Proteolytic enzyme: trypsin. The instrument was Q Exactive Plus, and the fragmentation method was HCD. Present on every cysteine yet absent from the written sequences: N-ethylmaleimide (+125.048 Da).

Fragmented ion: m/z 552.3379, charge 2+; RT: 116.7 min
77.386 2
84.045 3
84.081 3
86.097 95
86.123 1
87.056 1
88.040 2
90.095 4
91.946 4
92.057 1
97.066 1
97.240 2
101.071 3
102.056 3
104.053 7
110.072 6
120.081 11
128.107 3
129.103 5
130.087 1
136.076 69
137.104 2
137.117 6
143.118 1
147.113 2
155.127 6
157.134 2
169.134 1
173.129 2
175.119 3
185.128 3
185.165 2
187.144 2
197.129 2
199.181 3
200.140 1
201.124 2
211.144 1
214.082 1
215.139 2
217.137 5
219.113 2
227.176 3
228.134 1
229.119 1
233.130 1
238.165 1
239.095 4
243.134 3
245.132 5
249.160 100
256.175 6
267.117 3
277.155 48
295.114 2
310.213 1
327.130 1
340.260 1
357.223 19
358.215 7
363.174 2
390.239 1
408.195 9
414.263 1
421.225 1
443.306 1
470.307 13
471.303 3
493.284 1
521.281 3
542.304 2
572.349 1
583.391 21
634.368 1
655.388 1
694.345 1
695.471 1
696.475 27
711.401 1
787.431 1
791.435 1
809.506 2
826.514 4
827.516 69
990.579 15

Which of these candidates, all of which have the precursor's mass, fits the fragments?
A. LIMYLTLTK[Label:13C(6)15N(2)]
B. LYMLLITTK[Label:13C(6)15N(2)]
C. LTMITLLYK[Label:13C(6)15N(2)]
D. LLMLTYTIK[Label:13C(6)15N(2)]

Answer B: LYMLLITTK[Label:13C(6)15N(2)]. b and y ions matched: 9 for A, 13 for B, 3 for C and 6 for D.

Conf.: 0.99
Matched peaks: 155.127 = y1, 256.175 = y2, 357.223 = y3, 470.307 = y4, 583.391 = y5, 696.475 = y6, 827.516 = y7, 414.263 = y7++, 990.579 = y8, 277.155 = b2, 408.195 = b3, 521.281 = b4, 634.368 = b5, 137.117 = y1-H2O, 238.165 = y2-H2O, 809.506 = y7-H2O, 249.160 = a2, 493.284 = a4, 187.144 = internal IT-CO, 197.129 = internal IT-H2O, 199.181 = internal LL-CO, 215.139 = internal IT, 217.137 = internal ML-CO, 227.176 = internal LL, 245.132 = internal ML, 267.117 = internal YM-CO, 295.114 = internal YM, 340.260 = internal LLI, 358.215 = internal MLL, 471.303 = internal MLLI, 86.097 = imm. L/I, 104.053 = imm. M, 136.076 = imm. Y